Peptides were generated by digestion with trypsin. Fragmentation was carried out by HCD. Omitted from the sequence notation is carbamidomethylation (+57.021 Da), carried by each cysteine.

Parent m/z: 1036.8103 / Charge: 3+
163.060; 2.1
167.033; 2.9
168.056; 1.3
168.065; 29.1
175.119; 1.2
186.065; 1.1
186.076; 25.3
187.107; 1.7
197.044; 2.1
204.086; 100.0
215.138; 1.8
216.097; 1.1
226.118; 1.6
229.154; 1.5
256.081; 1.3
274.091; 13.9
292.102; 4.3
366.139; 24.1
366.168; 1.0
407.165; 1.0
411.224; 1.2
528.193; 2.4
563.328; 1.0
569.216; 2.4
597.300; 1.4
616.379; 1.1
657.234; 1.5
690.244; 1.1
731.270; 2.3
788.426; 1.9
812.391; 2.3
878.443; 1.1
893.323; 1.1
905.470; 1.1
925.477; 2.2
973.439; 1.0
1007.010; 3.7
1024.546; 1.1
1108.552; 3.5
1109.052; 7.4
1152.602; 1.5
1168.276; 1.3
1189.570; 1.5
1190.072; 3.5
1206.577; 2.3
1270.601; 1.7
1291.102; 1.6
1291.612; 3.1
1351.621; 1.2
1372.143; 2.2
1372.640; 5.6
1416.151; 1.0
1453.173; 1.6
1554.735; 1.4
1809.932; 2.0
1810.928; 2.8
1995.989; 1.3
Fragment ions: 411.224 -> y3 +YTK, 597.300 -> y4 +W, 812.391 -> y6 +NT, 925.477 -> y7 +L, 1024.546 -> y8 +V, 1152.602 -> y9 +Q, 168.065 -> oxonium HexNAc-2H2O, 186.076 -> oxonium HexNAc-H2O, 204.086 -> oxonium HexNAc, 366.139 -> oxonium HexHexNAc, 528.193 -> oxonium Hex2HexNAc, 905.470 -> Y0(2+), 1007.010 -> Y1(2+), 1108.552 -> Y2(2+), 1189.570 -> Y3(2+), 1270.601 -> Y4(2+), 1351.621 -> Y5(2+), 1809.932 -> Y0, 215.138 -> TL internal, 216.097 -> NT internal, 1109.052 -> Y2(2+) isotope, 1190.072 -> Y3(2+) isotope, 1810.928 -> Y0 isotope
Rank 1: LNDTTLQVLNTWYTK, glycosylated (about 1298 Da of glycan, composition uncertain) (confidence 90%)
Precursor neutral mass: 3107.409 Da